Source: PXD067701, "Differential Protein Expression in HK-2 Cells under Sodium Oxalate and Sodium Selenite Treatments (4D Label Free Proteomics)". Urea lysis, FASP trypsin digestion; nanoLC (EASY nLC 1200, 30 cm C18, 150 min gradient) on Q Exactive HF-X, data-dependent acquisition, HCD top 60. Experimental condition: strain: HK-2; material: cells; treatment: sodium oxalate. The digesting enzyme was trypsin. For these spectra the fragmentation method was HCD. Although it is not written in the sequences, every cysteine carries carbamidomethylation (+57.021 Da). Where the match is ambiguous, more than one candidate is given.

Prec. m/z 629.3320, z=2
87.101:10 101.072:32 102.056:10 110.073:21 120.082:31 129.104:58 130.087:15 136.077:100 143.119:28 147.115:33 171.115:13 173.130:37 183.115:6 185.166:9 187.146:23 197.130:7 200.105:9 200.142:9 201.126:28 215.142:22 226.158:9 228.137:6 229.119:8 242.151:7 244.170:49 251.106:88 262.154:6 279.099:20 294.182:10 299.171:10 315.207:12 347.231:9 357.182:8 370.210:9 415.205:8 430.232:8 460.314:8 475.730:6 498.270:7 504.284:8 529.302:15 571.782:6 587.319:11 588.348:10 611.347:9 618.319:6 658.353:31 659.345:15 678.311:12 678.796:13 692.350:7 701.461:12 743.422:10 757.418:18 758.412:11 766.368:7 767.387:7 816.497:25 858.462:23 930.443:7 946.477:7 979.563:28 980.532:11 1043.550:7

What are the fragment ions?
imm Y 136.077; a2 251.106; y1-H2O 129.104; y1 147.115; imm Q 101.072; y8 979.563; y7 816.497; b2 279.099; y1-NH3 130.087; y6 701.461; y3 347.231; y4 460.314; internal DIQ 357.182

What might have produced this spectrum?
DYYDIQLSIK
Reliability: confident, 99%

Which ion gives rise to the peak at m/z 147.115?
Ion: y1. m/z: 147.115. Corresponds to the last residue (K), charge 1+.

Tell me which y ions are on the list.
y1, y3, y4, y6, y7 and y8.

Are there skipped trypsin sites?
No missed cleavages.

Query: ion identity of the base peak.
You are looking at imm Y at m/z 136.077, which corresponds to the immonium ion of tyrosine.